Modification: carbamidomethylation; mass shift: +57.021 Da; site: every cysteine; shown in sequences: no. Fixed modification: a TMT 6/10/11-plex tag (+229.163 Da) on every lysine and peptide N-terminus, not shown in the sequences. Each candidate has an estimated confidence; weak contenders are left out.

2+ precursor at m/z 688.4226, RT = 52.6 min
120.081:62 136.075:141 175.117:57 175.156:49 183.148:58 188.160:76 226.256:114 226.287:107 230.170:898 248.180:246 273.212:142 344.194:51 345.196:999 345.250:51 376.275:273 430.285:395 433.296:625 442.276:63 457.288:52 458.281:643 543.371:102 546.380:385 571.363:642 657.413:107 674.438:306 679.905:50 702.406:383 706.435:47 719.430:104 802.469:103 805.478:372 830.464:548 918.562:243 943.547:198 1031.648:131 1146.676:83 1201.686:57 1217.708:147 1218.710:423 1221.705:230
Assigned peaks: 376.275 = y1 +K | 433.296 = y2 +G | 546.380 = y3 +I | 674.438 = y4 +Q | 805.478 = y5 +M | 918.562 = y6 +L | 1031.648 = y7 +I | 345.196 = b1 +D | 458.281 = b2 +I | 571.363 = b3 +L | 702.406 = b4 +M | 830.464 = b5 +Q | 943.547 = b6 +I | 657.413 = y4-NH3 | 430.285 = a2 | 543.371 = a3 | 802.469 = a5 | 679.905 = precursor-NH3^2+ | 230.170 = tag ion
Rank 1: DILMQIGK, probability 99%
Modifications: only the fixed ones
Explained intensity: 76%
Cleavages seen: 7 of 7
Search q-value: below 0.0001
Protein's organism: Homo sapiens
Order taken from the database: none

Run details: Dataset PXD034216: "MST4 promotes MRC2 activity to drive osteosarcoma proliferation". Sample from Homo sapiens. Sample conditions: strain: SaOS-2; material: osteosarcoma cells; tmt mix: MST4 overexpression and empty vector control, three replicates each. The protein sample was treated with trypsin for digestion. Recorded with HCD fragmentation (instrument: Orbitrap Fusion).